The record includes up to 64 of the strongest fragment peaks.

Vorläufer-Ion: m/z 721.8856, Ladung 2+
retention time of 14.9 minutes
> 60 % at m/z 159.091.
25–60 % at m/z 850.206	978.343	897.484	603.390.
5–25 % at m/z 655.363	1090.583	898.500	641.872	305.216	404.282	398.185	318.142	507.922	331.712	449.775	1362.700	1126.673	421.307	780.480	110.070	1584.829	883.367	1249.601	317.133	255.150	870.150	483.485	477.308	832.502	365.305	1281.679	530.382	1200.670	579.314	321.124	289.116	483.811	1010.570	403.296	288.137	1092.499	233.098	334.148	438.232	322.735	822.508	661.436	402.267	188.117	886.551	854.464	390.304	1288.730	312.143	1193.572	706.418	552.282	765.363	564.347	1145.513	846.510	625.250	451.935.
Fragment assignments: W immonium = 159.091, cleaved tag = 305.216, b1 = 404.282, b3 = 603.390, b5 = 897.484, b6 = 1010.570
Top candidate: (tmtpro)-VQAMYIWID (confidence 30%)
Precursor neutral mass: 1441.757 Da

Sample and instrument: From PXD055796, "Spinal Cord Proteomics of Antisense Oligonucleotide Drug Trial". The sample was sourced from Homo sapiens. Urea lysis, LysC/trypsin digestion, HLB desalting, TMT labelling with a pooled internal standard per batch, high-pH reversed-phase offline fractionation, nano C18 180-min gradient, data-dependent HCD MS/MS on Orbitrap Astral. Sample conditions: run type: fraction series; material: spinal cord tissue; extract: high-pH reversed-phase peptide fraction; fraction: 06. The enzyme used for digestion was trypsin. The peptide ions were fragmented by HCD; the mass spectrometer was Orbitrap Astral.